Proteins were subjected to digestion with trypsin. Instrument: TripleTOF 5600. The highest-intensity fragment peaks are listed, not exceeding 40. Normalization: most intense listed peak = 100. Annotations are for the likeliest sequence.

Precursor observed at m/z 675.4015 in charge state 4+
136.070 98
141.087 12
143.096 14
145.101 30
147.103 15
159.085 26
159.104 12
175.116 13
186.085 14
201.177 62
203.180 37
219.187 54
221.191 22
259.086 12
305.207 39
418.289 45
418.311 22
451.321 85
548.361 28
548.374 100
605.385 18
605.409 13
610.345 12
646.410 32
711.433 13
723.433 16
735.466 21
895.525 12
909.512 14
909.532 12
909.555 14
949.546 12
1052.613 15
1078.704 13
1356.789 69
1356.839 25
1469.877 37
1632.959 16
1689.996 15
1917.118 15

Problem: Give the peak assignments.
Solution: 451.321 = y1; 548.374 = y2; 711.433 = y3; 418.289 = b1; 646.410 = b3; 1078.704 = b4; 1356.789 = b6; 1469.877 = b7; 1632.959 = b8; 1689.996 = b9; 909.512 = b10++; 1917.118 = b11

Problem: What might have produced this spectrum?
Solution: (itraq8)-LIDK(itraq8)YDLYGQVAYPK(itraq8) (95%)

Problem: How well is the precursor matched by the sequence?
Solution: The calculated m/z comes out at 675.3950, for an error of +9.6 ppm.

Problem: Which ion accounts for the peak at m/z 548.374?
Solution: It is y2 at m/z 548.374: the last 2 residues (PK), charge 1+.

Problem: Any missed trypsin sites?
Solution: The number of missed sites is 1: after K4.

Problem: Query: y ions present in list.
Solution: y1, y2 and y3.